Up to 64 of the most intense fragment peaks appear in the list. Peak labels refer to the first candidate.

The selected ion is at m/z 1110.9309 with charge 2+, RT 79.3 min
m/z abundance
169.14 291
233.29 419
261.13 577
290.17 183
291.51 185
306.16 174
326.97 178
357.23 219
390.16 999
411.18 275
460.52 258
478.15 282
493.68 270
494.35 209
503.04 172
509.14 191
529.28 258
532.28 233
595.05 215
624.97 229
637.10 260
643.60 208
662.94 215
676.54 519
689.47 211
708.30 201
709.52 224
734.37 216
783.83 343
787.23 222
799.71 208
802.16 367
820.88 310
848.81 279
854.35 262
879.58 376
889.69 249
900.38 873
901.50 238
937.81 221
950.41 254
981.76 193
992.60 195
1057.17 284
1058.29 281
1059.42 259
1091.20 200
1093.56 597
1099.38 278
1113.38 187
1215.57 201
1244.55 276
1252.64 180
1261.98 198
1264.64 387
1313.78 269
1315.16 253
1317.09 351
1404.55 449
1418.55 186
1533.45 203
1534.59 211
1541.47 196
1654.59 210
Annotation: y2 +DR 290.17, y4 +GM 478.15, y7 +C(cam)DM(ox) 900.38, y9 +NV 1113.38, y10 +M 1244.55, y11 +C(cam) 1404.55, y12 +E 1533.45, b2 +M(ox)I 261.13, b3 +E 390.16, a2 233.29, y7 M+1 901.50, y12 M+1 1534.59
Shortlist: {"M(ox)IEINAEC(cam)MNVC(cam)DM(ox)GMDR": 0.65, "M(ox)IEINAEC(cam)MNVC(cam)DMGM(ox)DR": 0.35}
The doubt is over which residue is modified.
Protein's organism: Danio rerio

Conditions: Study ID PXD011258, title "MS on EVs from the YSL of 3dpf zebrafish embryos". The sample analysed here came from Danio rerio. Recorded for this sample: material: extracellular vesicles. Digest: trypsin. Instrument = LTQ Orbitrap; fragmentation = HCD. MS2 resolution: low (0.5 m/z tolerance).